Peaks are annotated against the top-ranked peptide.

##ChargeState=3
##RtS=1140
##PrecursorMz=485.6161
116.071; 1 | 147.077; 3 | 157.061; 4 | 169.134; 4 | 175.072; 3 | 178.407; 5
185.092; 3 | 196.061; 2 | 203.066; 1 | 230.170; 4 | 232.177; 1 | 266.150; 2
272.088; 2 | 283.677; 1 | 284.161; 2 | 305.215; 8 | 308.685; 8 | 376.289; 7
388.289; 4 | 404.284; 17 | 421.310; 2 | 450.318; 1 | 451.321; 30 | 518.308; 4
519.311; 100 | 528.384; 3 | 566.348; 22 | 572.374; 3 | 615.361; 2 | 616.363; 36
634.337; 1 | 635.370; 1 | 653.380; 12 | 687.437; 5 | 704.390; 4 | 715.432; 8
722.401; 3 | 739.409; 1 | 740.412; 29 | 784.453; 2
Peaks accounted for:
y1 +K[TMTpro]	451.32
y2 +D	566.35
y2^2	283.68
y3 +S	653.38
y4 +S	740.41
b1 +[TMTpro]-V	404.28
b2 +D	519.31
b3 +P	616.36
b4 +V	715.43
y3-H2O	635.37
y4-H2O	722.40
b5-H2O	784.45
a1	376.29
a4	687.44
internal-SS-CO	147.08
internal-SS-H2O	157.06
internal-SS	175.07
internal-SD	203.07
internal-PVS-H2O	266.15
internal-PVS	284.16
cleaved tag	305.22
Possible identities:
1. [TMTpro]-VDPVSSDK[TMTpro] (prob. 99%)
Modifications: a TMTpro tag on the N-terminus and a TMTpro tag on K8
Molecular formula: C51[13C]14H109N11[15N]4O21
Explained intensity: 84%
Backbone bonds with an ion: 7 of 7
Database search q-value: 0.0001
Organism: Homo sapiens
Residues the ladder does not order: none

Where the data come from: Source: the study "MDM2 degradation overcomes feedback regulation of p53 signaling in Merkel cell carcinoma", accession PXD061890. Species: Homo sapiens. Proteins were proteolysed with trypsin. Acquisition: HCD on Orbitrap Fusion Lumos.